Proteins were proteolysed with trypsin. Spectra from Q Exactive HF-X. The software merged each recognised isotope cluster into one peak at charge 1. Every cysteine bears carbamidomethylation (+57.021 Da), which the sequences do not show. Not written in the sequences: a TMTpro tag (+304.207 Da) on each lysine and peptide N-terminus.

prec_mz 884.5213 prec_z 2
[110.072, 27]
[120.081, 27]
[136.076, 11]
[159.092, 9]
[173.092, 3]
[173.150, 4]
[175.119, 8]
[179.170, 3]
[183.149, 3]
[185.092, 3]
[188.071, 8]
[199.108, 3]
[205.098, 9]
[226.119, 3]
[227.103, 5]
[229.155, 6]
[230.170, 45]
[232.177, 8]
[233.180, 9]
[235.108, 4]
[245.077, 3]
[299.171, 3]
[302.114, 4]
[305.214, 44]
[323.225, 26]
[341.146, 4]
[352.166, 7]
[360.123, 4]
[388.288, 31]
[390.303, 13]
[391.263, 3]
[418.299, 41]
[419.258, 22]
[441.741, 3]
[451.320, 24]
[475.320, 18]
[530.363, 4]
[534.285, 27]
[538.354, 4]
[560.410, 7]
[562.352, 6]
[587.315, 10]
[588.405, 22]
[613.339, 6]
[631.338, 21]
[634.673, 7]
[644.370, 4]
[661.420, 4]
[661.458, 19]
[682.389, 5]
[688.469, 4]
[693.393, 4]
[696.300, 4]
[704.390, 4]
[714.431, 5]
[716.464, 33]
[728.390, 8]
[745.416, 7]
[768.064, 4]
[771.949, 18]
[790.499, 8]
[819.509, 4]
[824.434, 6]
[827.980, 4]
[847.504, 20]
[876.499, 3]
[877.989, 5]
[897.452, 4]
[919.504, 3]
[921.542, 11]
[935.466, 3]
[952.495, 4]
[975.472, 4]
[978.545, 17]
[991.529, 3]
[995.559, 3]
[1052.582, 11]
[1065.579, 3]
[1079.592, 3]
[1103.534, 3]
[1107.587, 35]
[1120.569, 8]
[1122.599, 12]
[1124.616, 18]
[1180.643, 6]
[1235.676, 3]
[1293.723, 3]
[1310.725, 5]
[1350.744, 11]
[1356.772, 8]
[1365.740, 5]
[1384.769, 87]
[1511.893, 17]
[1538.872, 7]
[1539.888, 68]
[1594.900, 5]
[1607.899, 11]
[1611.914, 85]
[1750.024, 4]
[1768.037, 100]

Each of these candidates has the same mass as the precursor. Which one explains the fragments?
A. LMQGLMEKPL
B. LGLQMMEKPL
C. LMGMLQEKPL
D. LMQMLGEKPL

Pick B, LGLQMMEKPL.

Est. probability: 99%
Explained peaks:
229.155: y2+
299.171: GLQ internal
305.214: tag ion
390.303: a1+
418.299: b1+
475.320: b2+
560.410: a3+
588.405: b3+
661.458: y3+
688.469: a4+
693.393: MEK internal
716.464: b4+
790.499: y4+
819.509: a5+
824.434: MMEK internal
847.504: b5+
921.542: y5+
978.545: b6+
1052.582: y6+
1079.592: a7+
1107.587: b7+
1180.643: y7+
1293.723: y8+
1350.744: y9+
1511.893: a8+
1539.888: b8+
1768.037: precursor+